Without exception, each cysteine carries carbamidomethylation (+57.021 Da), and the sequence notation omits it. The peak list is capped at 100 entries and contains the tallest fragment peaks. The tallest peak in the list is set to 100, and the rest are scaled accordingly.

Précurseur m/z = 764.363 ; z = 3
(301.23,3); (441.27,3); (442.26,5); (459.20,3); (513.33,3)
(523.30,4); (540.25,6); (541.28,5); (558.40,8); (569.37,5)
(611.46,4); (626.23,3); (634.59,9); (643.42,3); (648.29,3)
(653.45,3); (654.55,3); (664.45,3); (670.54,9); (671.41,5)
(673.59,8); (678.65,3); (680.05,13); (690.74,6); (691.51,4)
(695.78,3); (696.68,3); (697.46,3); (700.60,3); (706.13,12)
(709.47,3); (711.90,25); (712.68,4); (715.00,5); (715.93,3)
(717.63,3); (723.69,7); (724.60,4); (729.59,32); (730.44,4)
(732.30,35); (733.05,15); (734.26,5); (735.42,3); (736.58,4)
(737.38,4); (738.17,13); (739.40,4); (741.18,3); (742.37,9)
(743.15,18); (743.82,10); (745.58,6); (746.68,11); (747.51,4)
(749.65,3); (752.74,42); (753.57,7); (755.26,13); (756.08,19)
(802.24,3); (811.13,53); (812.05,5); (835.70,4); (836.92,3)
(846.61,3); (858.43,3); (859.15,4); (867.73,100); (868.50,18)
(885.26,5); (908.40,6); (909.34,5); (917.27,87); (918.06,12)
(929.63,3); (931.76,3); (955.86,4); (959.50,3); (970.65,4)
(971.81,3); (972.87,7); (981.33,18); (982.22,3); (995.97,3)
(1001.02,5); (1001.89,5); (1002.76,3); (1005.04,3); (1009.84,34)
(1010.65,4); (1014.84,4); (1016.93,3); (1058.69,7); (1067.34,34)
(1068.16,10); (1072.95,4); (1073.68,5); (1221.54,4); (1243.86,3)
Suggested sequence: GTDGQVLVYHDM[Oxidation]LNYGVEHK (confidence 99%)
Modifications: oxidation on M12; Calculated mass: 2290.0688 Da; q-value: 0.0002; Organism: Staphylococcus aureus; Measured neutral mass: 2290.067 Da
Ions assigned:
459.20 b5
558.40 b6
569.37 y5
680.05 y11 2+
711.90 y18 3+
732.30 y6
742.37 a8
811.13 y13 2+
867.73 y14 2+
917.27 y15 2+
959.50 y8
981.33 y16 2+
1009.84 y17 2+
1067.34 y18 2+
1221.54 y10

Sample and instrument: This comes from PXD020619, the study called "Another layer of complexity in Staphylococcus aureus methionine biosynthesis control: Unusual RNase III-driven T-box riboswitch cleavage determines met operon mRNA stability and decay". The sample comes from Staphylococcus aureus subsp. aureus str. Newman. Experimental condition: strain: Newman; material: cells; medium: chemically defined medium without methionine; treatment: methionine addition after methionine deprivation; dose: 10 mM methionine; time: 60 min after methionine addition; method: Orbitrap Elite, label-free. Protease used: trypsin. Ions fragmented via CID. Fragments were measured at unit resolution, so match them within 0.5 m/z.